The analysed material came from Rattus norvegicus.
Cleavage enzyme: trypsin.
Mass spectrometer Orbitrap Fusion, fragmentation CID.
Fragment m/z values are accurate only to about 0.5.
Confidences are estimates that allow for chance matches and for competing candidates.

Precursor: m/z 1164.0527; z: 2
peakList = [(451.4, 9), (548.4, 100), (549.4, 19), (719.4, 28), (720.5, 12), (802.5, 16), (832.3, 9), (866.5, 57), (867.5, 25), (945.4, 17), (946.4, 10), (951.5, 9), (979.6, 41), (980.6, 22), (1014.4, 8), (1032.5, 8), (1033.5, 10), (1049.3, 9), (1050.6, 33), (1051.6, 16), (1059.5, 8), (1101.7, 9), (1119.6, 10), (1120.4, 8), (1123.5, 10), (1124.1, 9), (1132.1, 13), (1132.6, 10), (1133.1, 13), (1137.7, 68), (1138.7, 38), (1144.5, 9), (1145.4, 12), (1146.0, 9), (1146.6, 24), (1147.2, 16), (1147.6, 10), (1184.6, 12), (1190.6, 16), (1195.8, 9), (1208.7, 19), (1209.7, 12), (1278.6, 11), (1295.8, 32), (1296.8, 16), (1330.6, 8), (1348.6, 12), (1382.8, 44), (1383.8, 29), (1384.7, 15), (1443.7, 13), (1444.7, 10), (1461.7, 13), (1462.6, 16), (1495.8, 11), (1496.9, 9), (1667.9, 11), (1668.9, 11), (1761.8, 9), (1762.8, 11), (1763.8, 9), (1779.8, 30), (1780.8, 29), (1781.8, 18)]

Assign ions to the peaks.
451.4 y1 +K[iTRAQ8plex], 548.4 y2 +P, 719.4 y4 +GN, 866.5 y5 +M[Oxidation], 979.6 y6 +I, 1050.6 y7 +A, 1137.7 y8 +S, 1208.7 y9 +A, 1295.8 y10 +S, 1382.8 y11 +S, 1495.8 y12 +L, 1667.9 y14 +GD, 951.5 y16^2 +SF, 832.3 b7, 945.4 b8 +L, 1032.5 b9 +S, 1119.6 b10 +S, 1190.6 b11 +A, 1348.6 b13 +SA, 1461.7 b14 +I, 1779.8 b17 +M[Oxidation]GN, 1014.4 b9-18, 1330.6 b13-18, 1443.7 b14-18, 1761.8 b17-18, 1762.8 b17-17, 549.4 y2 iso1, 720.5 y4 iso1, 867.5 y5 iso1, 946.4 b8 iso1, 980.6 y6 iso1, 1051.6 y7 iso1, 1120.4 b10 iso1, 1138.7 y8 iso1, 1209.7 y9 iso1, 1296.8 y10 iso1, 1383.8 y11 iso1, 1444.7 b14-18 iso1, 1496.9 y12 iso1, 1668.9 y14 iso1, 1763.8 b17-17 iso1, 1780.8 b17 iso1

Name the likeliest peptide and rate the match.
YFDSFGDLSSASAIM[Oxidation]GNPK[iTRAQ8plex] - 99%